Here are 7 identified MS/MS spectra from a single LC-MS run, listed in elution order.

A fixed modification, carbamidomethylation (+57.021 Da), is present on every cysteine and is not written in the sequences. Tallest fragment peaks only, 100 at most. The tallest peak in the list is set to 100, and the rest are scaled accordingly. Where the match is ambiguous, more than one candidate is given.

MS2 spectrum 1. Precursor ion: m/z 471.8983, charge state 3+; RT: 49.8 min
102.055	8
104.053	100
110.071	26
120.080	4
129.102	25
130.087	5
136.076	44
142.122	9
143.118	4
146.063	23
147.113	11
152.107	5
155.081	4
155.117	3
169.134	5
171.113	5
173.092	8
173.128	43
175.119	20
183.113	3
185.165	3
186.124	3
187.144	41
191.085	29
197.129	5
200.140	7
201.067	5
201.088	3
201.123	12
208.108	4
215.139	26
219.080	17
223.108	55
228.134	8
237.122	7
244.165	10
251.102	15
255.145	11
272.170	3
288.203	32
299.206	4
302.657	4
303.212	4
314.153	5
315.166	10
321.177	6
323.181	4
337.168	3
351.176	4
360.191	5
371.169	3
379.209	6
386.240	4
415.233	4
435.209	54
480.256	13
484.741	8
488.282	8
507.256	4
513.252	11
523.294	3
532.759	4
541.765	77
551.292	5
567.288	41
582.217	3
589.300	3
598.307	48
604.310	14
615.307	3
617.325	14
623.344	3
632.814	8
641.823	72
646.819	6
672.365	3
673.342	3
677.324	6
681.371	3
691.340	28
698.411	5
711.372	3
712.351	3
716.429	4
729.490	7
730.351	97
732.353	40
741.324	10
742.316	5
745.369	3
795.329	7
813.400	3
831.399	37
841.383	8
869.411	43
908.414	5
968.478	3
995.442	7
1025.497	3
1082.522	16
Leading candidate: MSLGGVHDEAEIR (99%)
Molecular formula: C58H96N18O21S; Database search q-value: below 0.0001; Neutral mass: 1412.673 Da
Fragment annotation: imm. E at 102.06 | imm. M at 104.05 | imm. H at 110.07 | int. LG-CO at 143.12 | int. LG at 171.11 | int. EA-CO at 173.09 | int. SL-CO at 173.13 | y1+ at 175.12 | int. SL-H2O at 183.11 | a2+ at 191.09 | b2-H2O+ at 201.07 | int. EA at 201.09 | int. SL at 201.12 | b2+ at 219.08 | int. LGG at 228.13 | y2+ at 288.20 | b3-H2O+ at 314.15 | int. SLGG at 315.17 | int. GGVH at 351.18 | y7++ at 435.21 | y8++ at 484.74 | y4+ at 488.28 | y9++ at 513.25 | y10-H2O++ at 532.76 | y10++ at 541.77 | y11-H2O++ at 589.30 | y11++ at 598.31 | y5+ at 617.33 | y12-H2O++ at 632.81 | y12++ at 641.82 | y6+ at 732.35 | y7+ at 869.41 | y8+ at 968.48 | y9+ at 1025.50 | y10+ at 1082.52
Probable co-eluting peptide: SYSPWSSK [z=2] - y1+ at 147.11 | b2+ at 251.10 | y3+ at 321.18 | y4+ at 507.26 | y5+ at 604.31 | y6+ at 691.34 | b7+ at 795.33

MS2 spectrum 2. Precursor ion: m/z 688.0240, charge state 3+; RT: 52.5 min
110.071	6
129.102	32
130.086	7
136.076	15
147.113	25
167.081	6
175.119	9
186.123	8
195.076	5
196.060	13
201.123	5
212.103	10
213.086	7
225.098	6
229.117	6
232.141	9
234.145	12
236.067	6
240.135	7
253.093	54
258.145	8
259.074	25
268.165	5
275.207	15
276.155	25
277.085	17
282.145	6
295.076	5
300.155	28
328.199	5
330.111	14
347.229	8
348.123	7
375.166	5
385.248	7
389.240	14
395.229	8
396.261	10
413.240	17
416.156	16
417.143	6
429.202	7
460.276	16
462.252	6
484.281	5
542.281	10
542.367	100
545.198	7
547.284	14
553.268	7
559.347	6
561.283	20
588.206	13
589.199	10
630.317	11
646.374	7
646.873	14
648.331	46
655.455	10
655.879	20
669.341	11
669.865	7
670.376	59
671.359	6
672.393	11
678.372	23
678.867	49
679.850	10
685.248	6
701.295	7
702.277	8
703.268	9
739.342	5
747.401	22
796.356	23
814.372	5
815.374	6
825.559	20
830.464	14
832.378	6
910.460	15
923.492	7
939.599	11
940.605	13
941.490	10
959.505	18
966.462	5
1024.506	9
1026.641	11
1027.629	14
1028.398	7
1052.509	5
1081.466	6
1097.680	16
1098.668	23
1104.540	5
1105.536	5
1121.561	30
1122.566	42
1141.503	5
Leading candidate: QKAPGTLGSTPNYVTGEVSR (90%)
Molecular formula: C88H144N26O31; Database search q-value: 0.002; Neutral mass: 2061.050 Da
Fragment annotation: imm. Y at 136.08 | y1+ at 175.12 | b2-NH3+ at 240.14 | b3+ at 328.20 | b10-H2O++ at 462.25 | y5+ at 547.28 | y10++ at 561.28 | y6-H2O+ at 630.32 | y6+ at 648.33 | y7+ at 747.40 | y8+ at 910.46 | b10-H2O+ at 923.49 | y9+ at 1024.51 | y10-NH3+ at 1104.54 | y10-NH3+ isotope at 1105.54 | y10+ at 1121.56 | y10+ isotope at 1122.57
Probable co-eluting peptide: EM(+15.99)ASNGLIPGIKK [z=2] - y1+ at 147.11 | y2+ at 275.21 | b2+ at 277.09 | b3+ at 348.12 | y5+ at 542.37 | y6+ at 655.46 | y8+ at 825.56 | y9+ at 939.60

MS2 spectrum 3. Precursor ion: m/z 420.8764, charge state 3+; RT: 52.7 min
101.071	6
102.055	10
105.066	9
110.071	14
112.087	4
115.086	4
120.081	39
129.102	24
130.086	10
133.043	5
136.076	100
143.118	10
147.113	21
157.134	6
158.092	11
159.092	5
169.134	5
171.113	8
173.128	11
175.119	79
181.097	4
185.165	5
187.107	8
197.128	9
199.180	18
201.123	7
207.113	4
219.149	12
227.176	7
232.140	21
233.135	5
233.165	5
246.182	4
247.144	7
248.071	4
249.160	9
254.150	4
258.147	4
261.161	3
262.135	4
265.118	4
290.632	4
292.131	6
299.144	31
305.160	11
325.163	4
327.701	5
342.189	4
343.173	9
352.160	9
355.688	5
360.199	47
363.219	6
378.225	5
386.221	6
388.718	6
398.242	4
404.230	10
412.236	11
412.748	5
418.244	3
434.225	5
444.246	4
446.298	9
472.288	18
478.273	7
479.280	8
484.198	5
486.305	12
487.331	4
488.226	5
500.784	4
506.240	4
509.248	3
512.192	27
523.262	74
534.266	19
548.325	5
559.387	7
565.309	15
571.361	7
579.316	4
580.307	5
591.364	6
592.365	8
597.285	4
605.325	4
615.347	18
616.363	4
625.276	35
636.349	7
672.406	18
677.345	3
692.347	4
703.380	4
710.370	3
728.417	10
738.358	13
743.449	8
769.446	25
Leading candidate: DVHCLLYQGR (99%)
Molecular formula: C54H85N17O16S; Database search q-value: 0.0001; Neutral mass: 1259.607 Da
Fragment annotation: imm. Q at 101.07 | imm. H at 110.07 | imm. R-NH3 at 112.09 | imm. C(cam) at 133.04 | imm. Y at 136.08 | y1-NH3+ at 158.09 | y1+ at 175.12 | a2+ at 187.11 | int. LL-CO at 199.18 | int. LL at 227.18 | y2+ at 232.14 | y4++ at 262.14 | int. YQ at 292.13 | y3-H2O+ at 342.19 | y3-NH3+ at 343.17 | b3+ at 352.16 | y3+ at 360.20 | a4+ at 484.20 | y4-NH3+ at 506.24 | b4+ at 512.19 | y4+ at 523.26 | a5+ at 597.29 | b5+ at 625.28 | y5+ at 636.35 | a6+ at 710.37 | b6+ at 738.36

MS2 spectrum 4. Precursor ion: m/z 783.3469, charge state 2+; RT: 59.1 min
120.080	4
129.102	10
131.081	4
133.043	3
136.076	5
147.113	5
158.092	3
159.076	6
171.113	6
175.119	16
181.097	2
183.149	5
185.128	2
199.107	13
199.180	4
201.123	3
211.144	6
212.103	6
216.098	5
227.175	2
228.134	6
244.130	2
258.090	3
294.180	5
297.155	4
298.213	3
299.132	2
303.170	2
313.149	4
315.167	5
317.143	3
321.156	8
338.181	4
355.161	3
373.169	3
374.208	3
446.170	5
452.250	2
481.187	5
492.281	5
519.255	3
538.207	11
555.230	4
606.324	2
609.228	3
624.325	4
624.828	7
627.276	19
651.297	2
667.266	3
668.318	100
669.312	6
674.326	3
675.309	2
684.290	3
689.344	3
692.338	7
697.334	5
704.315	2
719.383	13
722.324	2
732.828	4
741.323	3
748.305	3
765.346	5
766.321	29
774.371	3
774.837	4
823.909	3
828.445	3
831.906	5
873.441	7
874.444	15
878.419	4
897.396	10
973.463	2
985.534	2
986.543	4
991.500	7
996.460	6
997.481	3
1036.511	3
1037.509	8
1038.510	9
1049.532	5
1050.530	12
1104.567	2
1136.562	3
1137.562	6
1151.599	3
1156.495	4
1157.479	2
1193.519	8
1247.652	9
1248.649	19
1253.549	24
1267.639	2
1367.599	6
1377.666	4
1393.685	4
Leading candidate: TPNPCVMCNPTFK (99%)
Molecular formula: C66H104N18O20S3; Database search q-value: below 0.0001; Neutral mass: 1564.679 Da
Fragment annotation: imm. F at 120.08 | y1-H2O+ at 129.10 | imm. C(cam) at 133.04 | y1+ at 147.11 | a2+ at 171.11 | b2-H2O+ at 181.10 | b2+ at 199.11 | y2+ at 294.18 | b3+ at 313.15 | y4+ at 492.28 | y5+ at 606.32 | y10++ at 627.28 | b6-H2O+ at 651.30 | b6+ at 669.31 | y11++ at 684.29 | y12++ at 732.83 | precursor-NH3++ at 774.84 | y7+ at 897.40 | y8+ at 996.46 | y9+ at 1156.50 | y10+ at 1253.55 | y11+ at 1367.60
Probable co-eluting peptide: SAGTPIYPDANSTLR [z=2] - b2+ at 159.08 | y1+ at 175.12 | b3+ at 216.10 | b4+ at 317.14 | y8+ at 873.44 | b10+ at 973.46 | y9+ at 1036.51

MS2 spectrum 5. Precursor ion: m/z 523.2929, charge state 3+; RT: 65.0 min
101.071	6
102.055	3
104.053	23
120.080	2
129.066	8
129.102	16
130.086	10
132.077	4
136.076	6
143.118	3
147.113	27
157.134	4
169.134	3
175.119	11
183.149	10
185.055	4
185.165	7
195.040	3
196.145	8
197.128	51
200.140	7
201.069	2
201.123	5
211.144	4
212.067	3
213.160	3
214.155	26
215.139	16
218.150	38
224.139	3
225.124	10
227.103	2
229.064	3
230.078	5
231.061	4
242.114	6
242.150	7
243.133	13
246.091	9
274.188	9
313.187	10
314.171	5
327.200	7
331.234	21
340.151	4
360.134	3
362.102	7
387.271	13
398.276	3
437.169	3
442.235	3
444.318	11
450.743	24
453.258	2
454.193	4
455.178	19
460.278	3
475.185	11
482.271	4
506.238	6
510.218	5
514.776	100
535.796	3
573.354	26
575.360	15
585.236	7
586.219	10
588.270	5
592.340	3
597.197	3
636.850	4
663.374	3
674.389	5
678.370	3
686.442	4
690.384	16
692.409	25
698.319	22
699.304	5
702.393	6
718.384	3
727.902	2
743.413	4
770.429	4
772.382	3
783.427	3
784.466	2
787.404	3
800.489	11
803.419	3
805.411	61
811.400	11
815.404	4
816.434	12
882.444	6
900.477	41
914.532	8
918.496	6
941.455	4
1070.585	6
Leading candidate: LEAAIGIPEEELRK (99%)
Molecular formula: C69H118N18O23; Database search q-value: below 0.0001; Neutral mass: 1566.857 Da
Fragment annotation: imm. E at 102.06 | y1-H2O+ at 129.10 | y1-NH3+ at 130.09 | y1+ at 147.11 | y3-NH3++ at 200.14 | a2+ at 215.14 | b2-H2O+ at 225.12 | b2+ at 243.13 | b3+ at 314.17 | y7++ at 450.74 | y9++ at 535.80 | y10++ at 592.34 | y12++ at 663.37 | y5+ at 674.39 | y13++ at 727.90 | y6+ at 803.42 | y7+ at 900.48 | y9+ at 1070.59
Probable co-eluting peptide: QIDDMLIAK [z=2] - y2+ at 218.15 | b2+ at 242.15 | y3+ at 331.23 | y4+ at 444.32 | y5+ at 575.36 | y6+ at 690.38 | y7+ at 805.41 | y8+ at 918.50

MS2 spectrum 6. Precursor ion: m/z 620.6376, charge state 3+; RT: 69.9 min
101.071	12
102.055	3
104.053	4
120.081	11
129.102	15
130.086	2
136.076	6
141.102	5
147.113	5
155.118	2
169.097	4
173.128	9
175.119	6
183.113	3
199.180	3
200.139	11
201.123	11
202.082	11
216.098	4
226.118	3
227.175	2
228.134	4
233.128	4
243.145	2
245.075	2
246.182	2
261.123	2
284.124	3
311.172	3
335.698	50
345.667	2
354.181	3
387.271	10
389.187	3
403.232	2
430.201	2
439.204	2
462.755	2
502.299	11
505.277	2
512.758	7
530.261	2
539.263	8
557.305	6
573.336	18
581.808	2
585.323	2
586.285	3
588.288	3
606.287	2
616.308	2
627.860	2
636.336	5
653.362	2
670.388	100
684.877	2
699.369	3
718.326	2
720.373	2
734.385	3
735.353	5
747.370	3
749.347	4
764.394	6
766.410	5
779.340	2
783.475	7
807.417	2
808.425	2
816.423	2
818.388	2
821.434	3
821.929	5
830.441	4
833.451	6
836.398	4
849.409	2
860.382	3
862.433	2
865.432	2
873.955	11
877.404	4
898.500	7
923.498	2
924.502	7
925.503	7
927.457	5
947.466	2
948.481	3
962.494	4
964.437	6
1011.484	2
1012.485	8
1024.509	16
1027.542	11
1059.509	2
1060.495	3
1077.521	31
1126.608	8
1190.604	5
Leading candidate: MKVDNFTPYQFNEVK (90%)
Molecular formula: C85H126N20O25S; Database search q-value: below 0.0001; Neutral mass: 1858.891 Da
Fragment annotation: imm. Q at 101.07 | imm. E at 102.06 | imm. M at 104.05 | imm. F at 120.08 | y1-H2O+ at 129.10 | y1-NH3+ at 130.09 | imm. Y at 136.08 | y1+ at 147.11 | y2+ at 246.18 | y8++ at 512.76 | y5+ at 636.34 | b6-NH3+ at 718.33 | b6+ at 735.35 | y6-NH3+ at 747.37 | y6+ at 764.39 | b7-H2O+ at 818.39 | b7+ at 836.40 | y7+ at 927.46 | y8+ at 1024.51
Probable co-eluting peptide: LSQYNKVEDIPADVLR [z=3] - y1+ at 175.12 | b2+ at 201.12 | y3+ at 387.27 | y4+ at 502.30 | y5+ at 573.34 | b5+ at 606.29 | y6+ at 670.39 | b6+ at 734.39 | y7+ at 783.48 | b7+ at 833.45 | y8+ at 898.50 | b8+ at 962.49 | y9+ at 1027.54 | b9+ at 1077.52 | y10+ at 1126.61 | b10+ at 1190.60

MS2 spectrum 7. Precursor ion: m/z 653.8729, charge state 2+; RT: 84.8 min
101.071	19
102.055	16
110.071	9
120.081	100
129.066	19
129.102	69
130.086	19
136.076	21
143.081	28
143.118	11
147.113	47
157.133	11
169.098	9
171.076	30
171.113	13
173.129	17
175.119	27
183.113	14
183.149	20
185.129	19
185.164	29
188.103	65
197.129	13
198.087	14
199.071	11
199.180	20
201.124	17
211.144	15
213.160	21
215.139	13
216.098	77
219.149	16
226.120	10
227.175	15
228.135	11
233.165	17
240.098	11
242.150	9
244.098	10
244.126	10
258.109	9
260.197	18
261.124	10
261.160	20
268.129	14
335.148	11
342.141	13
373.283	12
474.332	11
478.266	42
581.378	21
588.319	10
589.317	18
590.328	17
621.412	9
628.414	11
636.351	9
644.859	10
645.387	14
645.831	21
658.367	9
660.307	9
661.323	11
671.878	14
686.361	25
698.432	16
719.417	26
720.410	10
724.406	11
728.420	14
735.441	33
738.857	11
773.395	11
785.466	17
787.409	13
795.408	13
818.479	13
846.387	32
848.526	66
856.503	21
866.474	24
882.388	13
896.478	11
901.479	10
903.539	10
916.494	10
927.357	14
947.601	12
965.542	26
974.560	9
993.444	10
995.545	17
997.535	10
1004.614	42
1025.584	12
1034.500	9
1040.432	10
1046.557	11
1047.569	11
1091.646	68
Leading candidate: NTSGVINFTLLK (99%)
Molecular formula: C59H99N15O18; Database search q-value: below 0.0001; Protein: 3-dehydroquinate synthase (aroB, A0A415NCG9); Neutral mass: 1305.731 Da
Fragment annotation: imm. F at 120.08 | y1-H2O+ at 129.10 | y1-NH3+ at 130.09 | y1+ at 147.11 | a2+ at 188.10 | b2-H2O+ at 198.09 | b2-NH3+ at 199.07 | b2+ at 216.10 | y2+ at 260.20 | b4-H2O+ at 342.14 | y3+ at 373.28 | y4+ at 474.33 | y6+ at 735.44 | y7+ at 848.53 | y8+ at 947.60 | y9+ at 1004.61 | y10+ at 1091.65

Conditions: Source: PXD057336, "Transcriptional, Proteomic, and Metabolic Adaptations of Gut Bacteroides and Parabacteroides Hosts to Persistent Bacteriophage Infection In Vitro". Cleaved with trypsin. The mass spectrometer used was Orbitrap Exploris 480, with HCD as the fragmentation method.